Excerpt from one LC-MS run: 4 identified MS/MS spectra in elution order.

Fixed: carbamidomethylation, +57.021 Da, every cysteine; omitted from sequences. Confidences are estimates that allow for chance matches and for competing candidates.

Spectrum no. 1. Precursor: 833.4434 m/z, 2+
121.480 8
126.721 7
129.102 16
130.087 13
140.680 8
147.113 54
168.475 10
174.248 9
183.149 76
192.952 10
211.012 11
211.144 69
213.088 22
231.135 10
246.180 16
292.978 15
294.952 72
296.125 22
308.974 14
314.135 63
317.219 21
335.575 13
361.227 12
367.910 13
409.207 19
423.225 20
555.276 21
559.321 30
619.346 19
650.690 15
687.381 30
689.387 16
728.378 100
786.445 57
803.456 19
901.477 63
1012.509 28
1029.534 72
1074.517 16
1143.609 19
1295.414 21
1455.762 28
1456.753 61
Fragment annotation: 147.113 = y1+ +K, 246.180 = y2+ +V, 317.219 = y3+ +A, 559.321 = y5+ +NQ, 687.381 = y6+ +Q, 786.445 = y7+ +V, 901.477 = y8+ +D, 1029.534 = y9+ +Q, 728.378 = y13++, 211.144 = b2+ +PL, 423.225 = b4+ +PD, 129.102 = y1-H2O+, 130.087 = y1-NH3+, 1012.509 = y9-NH3+, 619.346 = b6-H2O+, 183.149 = a2+, 213.088 = internal PD, 296.125 = internal PDT-H2O, 314.135 = internal PDT, 555.276 = internal PDTIQ
Sequence: PLPDTIQDVQNQAVK
Certainty: 99%
Other possibilities: n/a

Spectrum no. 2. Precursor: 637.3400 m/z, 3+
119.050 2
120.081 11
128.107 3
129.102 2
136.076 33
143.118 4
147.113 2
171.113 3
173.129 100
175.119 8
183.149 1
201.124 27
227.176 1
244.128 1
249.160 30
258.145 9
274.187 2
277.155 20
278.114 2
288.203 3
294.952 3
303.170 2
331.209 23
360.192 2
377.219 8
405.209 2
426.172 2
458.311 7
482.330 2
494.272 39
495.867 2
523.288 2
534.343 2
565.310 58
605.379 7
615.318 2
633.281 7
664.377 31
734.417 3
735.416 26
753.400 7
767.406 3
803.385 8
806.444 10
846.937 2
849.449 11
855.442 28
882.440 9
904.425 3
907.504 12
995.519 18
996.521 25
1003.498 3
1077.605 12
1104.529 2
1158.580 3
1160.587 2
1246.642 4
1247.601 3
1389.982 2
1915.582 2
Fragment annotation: 175.119 = y1+ +R, 274.187 = y2+ +V, 331.209 = y3+ +G, 494.272 = y4+ +Y, 565.310 = y5+ +A, 664.377 = y6+ +V, 735.416 = y7+ +A, 806.444 = y8+ +A, 907.504 = y9+ +T, 1077.605 = y11+ +GL, 753.400 = y15++, 855.442 = y17++ +GF, 201.124 = b2+ +SL, 258.145 = b3+ +G, 405.209 = b4+ +F, 1003.498 = b10+, 846.937 = y17-NH3++, 173.129 = a2+, 377.219 = a4+, 143.118 = internal LG-CO, 171.113 = internal LG, 244.128 = internal TAA, 120.081 = immonium F, 136.076 = immonium Y
Sequence: SLGFSFGHGLTAAVAYGVR
Certainty: 90%
Other possibilities: n/a

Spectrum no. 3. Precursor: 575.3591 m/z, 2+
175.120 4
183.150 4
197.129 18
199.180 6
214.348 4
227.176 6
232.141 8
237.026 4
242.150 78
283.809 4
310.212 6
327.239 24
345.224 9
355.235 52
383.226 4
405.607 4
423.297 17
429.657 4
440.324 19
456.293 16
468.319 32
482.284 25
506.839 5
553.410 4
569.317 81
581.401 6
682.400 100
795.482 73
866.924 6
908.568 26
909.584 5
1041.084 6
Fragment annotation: 175.120 = y1+ +R, 232.141 = y2+ +G, 345.224 = y3+ +L, 482.284 = y4+ +H, 569.317 = y5+ +S, 682.400 = y6+ +L, 795.482 = y7+ +L, 908.568 = y8+ +L, 242.150 = b3+ +GAL, 355.235 = b4+ +L, 468.319 = b5+ +L, 581.401 = b6+ +L, 327.239 = a4+, 440.324 = a5+, 553.410 = a6+, 199.180 = internal LL-CO, 227.176 = internal LL
Sequence: GALLLLSHLGR
Certainty: 99%
Other possibilities: n/a

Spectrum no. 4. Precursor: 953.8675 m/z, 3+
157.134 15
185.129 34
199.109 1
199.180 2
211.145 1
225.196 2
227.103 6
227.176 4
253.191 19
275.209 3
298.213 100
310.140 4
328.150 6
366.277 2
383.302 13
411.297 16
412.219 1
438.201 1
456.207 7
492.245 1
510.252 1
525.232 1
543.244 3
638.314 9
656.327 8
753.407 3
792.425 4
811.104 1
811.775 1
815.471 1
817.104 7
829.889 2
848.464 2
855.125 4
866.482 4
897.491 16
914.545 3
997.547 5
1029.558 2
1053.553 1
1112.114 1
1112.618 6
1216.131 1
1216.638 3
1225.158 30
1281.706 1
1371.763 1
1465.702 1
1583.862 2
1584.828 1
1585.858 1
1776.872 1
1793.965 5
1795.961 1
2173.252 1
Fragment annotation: 275.209 = y2+ +KK, 815.471 = y7+, 914.545 = y8+ +V, 1029.558 = y9+ +D, 1371.763 = y12+ +TIQ, 1583.862 = y14+ +PD, 792.425 = y14++, 1793.965 = y16+ +PL, 897.491 = y16++, 997.547 = y18++ +SL, 1112.114 = y20++ +TQ, 1225.158 = y22++ +PE, 1281.706 = y23++ +L, 185.129 = b2+ +AL, 298.213 = b3+ +L, 411.297 = b4+ +L, 866.482 = b8+, 1216.131 = y22-H2O++, 1216.638 = y22-NH3++, 157.134 = a2+, 383.302 = a4+, 199.109 = internal PE-CO, 199.180 = internal LL-CO, 211.145 = internal LP, 227.103 = internal PE, 227.176 = internal LL, 310.140 = internal PET-H2O, 328.150 = internal PET, 456.207 = internal PETQ, 543.244 = internal PETQS, 656.327 = internal PETQSL
Sequence: ALLLPETQSLPLPDTIQDVQNQAVKK
Certainty: 90%
Other possibilities: n/a

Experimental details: The sample was obtained from Homo sapiens. Spectra were acquired by HCD fragmentation.